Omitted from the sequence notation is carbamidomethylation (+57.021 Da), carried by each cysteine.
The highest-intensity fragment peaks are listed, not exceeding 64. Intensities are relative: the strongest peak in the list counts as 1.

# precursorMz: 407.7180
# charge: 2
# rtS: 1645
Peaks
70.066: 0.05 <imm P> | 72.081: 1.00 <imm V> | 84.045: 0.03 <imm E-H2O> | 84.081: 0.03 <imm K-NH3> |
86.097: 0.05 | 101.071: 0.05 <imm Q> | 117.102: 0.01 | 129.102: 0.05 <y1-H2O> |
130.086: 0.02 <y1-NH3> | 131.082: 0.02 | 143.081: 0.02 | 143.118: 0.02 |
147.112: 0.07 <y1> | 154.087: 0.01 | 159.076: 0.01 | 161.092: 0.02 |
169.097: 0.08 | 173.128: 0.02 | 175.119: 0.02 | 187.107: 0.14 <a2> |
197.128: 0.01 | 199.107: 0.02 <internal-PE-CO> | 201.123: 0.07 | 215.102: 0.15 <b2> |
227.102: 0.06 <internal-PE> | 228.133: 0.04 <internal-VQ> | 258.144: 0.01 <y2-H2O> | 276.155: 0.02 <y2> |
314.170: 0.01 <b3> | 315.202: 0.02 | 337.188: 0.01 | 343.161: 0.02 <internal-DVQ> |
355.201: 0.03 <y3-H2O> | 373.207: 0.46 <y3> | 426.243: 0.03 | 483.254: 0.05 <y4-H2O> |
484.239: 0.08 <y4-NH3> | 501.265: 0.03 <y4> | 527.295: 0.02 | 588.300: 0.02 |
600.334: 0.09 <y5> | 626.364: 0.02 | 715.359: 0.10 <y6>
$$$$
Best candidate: VDVQPEK
Match confidence: high, 99%
PTMs: none
Chemical formula: C35H59N9O13
Calculated mass: 813.4232 Da
Precursor mass error: -2.2 ppm
Explained intensity: 84%
Bonds covered: 6 of 6
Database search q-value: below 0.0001
Source protein: uroporphyrinogen-III C-methyltransferase (RAM_02475, A0A9R0NQX2)
Location: 469-475
Observed mass: 813.421 Da
Order taken from the database: none

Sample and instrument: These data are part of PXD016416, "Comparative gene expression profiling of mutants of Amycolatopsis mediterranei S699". Organism: Amycolatopsis mediterranei S699. Conditions of this sample: material: cells. Cleavage enzyme: trypsin. Instrument: Q Exactive.